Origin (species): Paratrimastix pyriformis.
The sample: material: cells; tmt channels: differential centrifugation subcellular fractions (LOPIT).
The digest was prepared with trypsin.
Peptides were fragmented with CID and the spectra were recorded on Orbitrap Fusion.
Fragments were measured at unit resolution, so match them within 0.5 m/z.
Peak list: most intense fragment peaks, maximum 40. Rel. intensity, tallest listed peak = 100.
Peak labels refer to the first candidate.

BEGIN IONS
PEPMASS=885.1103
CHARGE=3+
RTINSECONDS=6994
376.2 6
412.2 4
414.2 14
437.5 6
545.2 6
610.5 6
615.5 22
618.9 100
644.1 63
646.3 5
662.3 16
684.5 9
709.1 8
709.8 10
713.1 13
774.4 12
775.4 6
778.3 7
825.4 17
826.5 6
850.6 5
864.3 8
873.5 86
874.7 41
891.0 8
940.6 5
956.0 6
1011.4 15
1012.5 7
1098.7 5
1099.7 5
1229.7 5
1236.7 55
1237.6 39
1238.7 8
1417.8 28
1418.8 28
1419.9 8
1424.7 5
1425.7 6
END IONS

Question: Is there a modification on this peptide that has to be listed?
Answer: Yes, a TMT 6/10/11-plex tag on the N-terminus and a TMT 6/10/11-plex tag on K20.

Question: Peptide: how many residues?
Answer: The peptide is 20 residues long.

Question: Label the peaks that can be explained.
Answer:
  376.2 y1 +K(tmt)
  662.3 y4 +GND
  825.4 y5 +Y
  1011.4 y7 +GE
  1236.7 y9 +PQ
  618.9 y9^2+
  684.5 y10^2+ +M
  1424.7 y11 +G
  713.1 y11^2+
  778.3 y12^2+ +M
  891.0 y14^2+ +PQ
  940.6 y15^2+ +V
  646.3 b4
  774.4 b5 +Q
  873.5 b6 +V
  1098.7 b8 +PQ
  1229.7 b9 +M
  615.5 b9^2+
  644.1 b10^2+ +G
  1417.8 b11 +M
  709.8 b11^2+
  850.6 b14^2+ +PQG
  775.4 b5 isotope
  826.5 y5 isotope
  874.7 b6 isotope
  1012.5 y7 isotope
  1099.7 b8 isotope
  1237.6 y9 isotope
  1418.8 b11 isotope
  1425.7 y11 isotope

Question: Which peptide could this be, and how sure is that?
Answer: {"(tmt)-TPAFQVPQMGMPQGEYGNDK(tmt)": "confident, 99%"}

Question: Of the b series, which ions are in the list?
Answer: b4, b5, b6, b8, b9, b10, b11 and b14.

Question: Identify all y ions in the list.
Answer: y1, y4, y5, y7, y9, y10, y11, y12, y14 and y15.

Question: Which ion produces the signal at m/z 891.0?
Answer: Peak at m/z 891.0, assigned y14^2+: the last 14 residues (PQMGMPQGEYGNDK), charge 2+.